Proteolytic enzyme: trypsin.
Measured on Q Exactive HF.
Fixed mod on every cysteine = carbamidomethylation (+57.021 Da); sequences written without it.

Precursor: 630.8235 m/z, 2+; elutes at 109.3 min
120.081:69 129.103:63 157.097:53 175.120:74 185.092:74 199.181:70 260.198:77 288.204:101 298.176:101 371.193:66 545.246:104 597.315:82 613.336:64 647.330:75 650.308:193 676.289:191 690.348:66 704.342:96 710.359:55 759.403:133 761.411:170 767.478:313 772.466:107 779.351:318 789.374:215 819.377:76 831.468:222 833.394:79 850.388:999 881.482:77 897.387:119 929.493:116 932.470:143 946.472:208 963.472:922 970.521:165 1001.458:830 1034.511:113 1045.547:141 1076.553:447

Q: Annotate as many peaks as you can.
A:
175.12 → y1
650.31 → y5
779.35 → y6
850.39 → y7
963.47 → y8
1076.55 → y9
185.09 → b2
298.18 → b3
157.10 → a2
120.08 → immonium F

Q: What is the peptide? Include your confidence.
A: SPLLAECAFPR [0.99]

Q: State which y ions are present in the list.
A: y1, y5, y6, y7, y8 and y9.

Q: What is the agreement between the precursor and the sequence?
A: We calculate m/z 630.8239, so the error is -0.6 ppm.